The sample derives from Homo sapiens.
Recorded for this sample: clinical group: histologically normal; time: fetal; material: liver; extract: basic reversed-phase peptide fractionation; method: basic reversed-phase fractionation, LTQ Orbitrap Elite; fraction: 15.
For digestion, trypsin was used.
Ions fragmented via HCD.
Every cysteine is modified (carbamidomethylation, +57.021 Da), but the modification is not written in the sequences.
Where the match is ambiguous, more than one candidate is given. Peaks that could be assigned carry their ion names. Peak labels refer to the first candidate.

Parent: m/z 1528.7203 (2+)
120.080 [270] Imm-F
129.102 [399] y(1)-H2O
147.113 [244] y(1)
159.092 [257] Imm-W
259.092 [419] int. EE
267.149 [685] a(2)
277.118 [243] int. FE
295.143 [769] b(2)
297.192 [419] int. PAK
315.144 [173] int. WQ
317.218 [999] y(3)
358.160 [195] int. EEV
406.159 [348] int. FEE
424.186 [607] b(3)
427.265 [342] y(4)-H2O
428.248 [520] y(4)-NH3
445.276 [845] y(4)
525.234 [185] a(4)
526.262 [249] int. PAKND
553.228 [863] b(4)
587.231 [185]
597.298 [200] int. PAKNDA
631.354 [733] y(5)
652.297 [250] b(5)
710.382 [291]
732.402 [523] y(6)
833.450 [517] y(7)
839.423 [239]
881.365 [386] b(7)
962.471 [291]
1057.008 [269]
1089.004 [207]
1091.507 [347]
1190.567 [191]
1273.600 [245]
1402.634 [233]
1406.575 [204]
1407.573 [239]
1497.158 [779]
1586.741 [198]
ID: FFEEVNDPAKNDALEM[+15.9949]VEETTWQGLK
Reliability: 0.90
Modifications: oxidation on M16
Chemical formula: C135H202N32O47S
Calculated monoisotopic mass: 3055.4121 Da
Matched intensity: 75%
Bond coverage: 11 of 25
From protein: Very long-chain specific acyl-CoA dehydrogenase, mitochondrial (ACADVL, P49748)
Species: Homo sapiens
Measured neutral mass: 3055.426 Da
Residues the ladder does not order: N6-D7, P8-E19, G24-L25